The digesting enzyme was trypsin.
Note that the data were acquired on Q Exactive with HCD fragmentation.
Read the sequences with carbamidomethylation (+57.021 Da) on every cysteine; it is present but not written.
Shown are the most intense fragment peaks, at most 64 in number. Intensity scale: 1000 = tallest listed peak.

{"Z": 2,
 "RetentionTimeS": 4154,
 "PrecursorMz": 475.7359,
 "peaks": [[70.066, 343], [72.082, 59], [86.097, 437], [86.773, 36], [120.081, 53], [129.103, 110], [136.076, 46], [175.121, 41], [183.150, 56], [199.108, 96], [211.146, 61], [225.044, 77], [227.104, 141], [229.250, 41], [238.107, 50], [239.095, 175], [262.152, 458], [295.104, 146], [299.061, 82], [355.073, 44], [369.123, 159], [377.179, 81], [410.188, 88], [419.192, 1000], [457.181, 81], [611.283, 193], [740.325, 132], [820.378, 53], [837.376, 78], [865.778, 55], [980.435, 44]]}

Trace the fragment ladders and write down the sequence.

The precursor's neutral mass is 949.457 Da, given m/z 475.7359 and charge 2+.

The y ladder begins at 19.018 (water plus a proton) and is read from the C-terminus:
y1 175.121: +156.103 = R
y2 262.152: +87.031 = S
y3 377.179: +115.027 = D
y5 611.283: +234.104 = maybe A + Y, or F + S, or H + P; order not shown
y6 740.325: +129.042 = E
y7 837.376: +97.051 = P
Interval from the last y ion to the full peptide (MH+): 113.09 = L/I

So far the sequence reads LPE(234.104 Da)DSR, with masses in place of the unread parts. L = Leu or Ile.

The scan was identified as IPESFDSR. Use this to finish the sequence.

Gap 234.104 -> SF (234.100)
Peptide mass: 949.451 Da (calculated).

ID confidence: very strong, 99%
Ion assignments: P immonium at 70.066; L/I immonium at 86.097; F immonium at 120.081; y1+ at 175.121; a2+ at 183.150; internal PE-CO at 199.108; b2+ at 211.146; internal PE at 227.104; y2+ at 262.152; y3+ at 377.179; y7-H2O++ at 410.188; y7++ at 419.192; y5+ at 611.283; y6+ at 740.325; y7+ at 837.376